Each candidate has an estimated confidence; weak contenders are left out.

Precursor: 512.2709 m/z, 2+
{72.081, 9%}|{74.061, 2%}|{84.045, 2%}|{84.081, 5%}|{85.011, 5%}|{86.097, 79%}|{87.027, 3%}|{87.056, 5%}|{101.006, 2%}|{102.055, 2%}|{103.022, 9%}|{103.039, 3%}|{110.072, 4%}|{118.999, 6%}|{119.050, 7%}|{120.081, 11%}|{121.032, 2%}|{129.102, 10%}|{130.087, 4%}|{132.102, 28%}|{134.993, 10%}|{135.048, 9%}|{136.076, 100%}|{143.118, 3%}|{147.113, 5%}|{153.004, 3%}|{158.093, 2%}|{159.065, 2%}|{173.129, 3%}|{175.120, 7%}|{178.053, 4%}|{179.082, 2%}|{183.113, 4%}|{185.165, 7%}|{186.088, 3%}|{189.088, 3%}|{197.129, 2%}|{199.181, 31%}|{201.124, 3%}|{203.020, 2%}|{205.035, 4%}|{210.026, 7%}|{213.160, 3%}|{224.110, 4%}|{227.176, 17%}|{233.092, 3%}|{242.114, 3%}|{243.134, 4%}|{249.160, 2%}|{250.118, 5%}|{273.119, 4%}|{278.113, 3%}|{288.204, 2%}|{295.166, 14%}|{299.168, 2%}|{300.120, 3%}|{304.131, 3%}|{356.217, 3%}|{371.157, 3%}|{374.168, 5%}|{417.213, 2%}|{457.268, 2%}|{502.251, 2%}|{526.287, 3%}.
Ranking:
1) ILETSANYL (confident)
PTMs: none; Elemental formula: C46H74N10O16; Monoisotopic mass: 1022.5284 Da; Mass error: -1.2 ppm; Bonds covered: 5 of 8; Organism: Saccharomyces cerevisiae; Observed mass: 1022.527 Da
Interpreted peaks:
{72.081, 9%} ?|{74.061, 2%} immonium T|{84.045, 2%} immonium E-H2O|{84.081, 5%} ?|{85.011, 5%} ?|{86.097, 79%} immonium L/I|{87.027, 3%} ?|{87.056, 5%} immonium N|{101.006, 2%} ?|{102.055, 2%} immonium E|{103.022, 9%} ?|{103.039, 3%} ?|{110.072, 4%} ?|{118.999, 6%} ?|{119.050, 7%} ?|{120.081, 11%} ?|{121.032, 2%} ?|{129.102, 10%} ?|{130.087, 4%} ?|{132.102, 28%} y1|{134.993, 10%} ?|{135.048, 9%} ?|{136.076, 100%} immonium Y|{143.118, 3%} ?|{147.113, 5%} ?|{153.004, 3%} ?|{158.093, 2%} internal-AN-CO|{159.065, 2%} ?|{173.129, 3%} ?|{175.120, 7%} ?|{178.053, 4%} ?|{179.082, 2%} ?|{183.113, 4%} ?|{185.165, 7%} ?|{186.088, 3%} internal-AN|{189.088, 3%} internal-TS|{197.129, 2%} ?|{199.181, 31%} a2|{201.124, 3%} ?|{203.020, 2%} ?|{205.035, 4%} ?|{210.026, 7%} ?|{213.160, 3%} ?|{224.110, 4%} ?|{227.176, 17%} b2|{233.092, 3%} ?|{242.114, 3%} ?|{243.134, 4%} internal-LE|{249.160, 2%} ?|{250.118, 5%} internal-NY-CO|{273.119, 4%} internal-SAN|{278.113, 3%} internal-NY|{288.204, 2%} ?|{295.166, 14%} y2|{299.168, 2%} ?|{300.120, 3%} ?|{304.131, 3%} ?|{356.217, 3%} b3|{371.157, 3%} ?|{374.168, 5%} internal-TSAN|{417.213, 2%} ?|{457.268, 2%} b4|{502.251, 2%} ?|{526.287, 3%} b5-H2O.

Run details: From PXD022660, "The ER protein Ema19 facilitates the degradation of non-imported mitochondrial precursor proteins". Organisms in this study: Chlamydomonas reinhardtii and Saccharomyces cerevisiae. Recorded for this sample: material: cell lysate; medium: full medium with 2% glucose; extract: GFP-Trap co-immunoprecipitation, on-bead tryptic digest. Proteins were proteolysed with trypsin. Source instrument: Q Exactive HF. Fragment peaks have been charge-reduced to 1+ wherever their charge could be determined.